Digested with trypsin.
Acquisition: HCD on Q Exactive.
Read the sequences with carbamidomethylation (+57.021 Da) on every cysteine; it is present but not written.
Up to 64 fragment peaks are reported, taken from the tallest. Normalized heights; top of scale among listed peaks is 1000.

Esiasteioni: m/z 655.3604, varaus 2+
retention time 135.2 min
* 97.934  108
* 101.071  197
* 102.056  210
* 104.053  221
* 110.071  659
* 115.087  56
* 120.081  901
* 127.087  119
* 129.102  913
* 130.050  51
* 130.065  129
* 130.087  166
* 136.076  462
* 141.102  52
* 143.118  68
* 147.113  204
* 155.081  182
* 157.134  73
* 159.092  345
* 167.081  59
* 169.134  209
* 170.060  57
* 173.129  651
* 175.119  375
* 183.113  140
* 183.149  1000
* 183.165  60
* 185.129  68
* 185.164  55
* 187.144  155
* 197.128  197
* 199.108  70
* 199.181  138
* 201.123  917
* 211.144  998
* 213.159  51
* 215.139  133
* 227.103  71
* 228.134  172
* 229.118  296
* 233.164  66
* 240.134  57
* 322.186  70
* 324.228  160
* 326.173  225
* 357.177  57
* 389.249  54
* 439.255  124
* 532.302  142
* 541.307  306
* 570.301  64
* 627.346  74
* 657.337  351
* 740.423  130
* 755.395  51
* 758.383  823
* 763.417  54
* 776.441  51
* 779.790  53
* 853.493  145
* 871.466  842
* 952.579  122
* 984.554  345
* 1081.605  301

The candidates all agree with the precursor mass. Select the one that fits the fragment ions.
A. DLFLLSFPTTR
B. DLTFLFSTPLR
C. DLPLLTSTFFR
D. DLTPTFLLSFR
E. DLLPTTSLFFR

Select C (DLPLLTSTFFR).

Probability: 99%
Peaks accounted for:
120.081 → imm(F)
175.119 → y1
201.123 → a2
229.118 → b2
322.186 → y2
324.228 → int. LPL
326.173 → b3
439.255 → b4
532.302 → y9-H2O^2
541.307 → y9^2
570.301 → y4
657.337 → y5
740.423 → b7
758.383 → y6
871.466 → y7
984.554 → y8
1081.605 → y9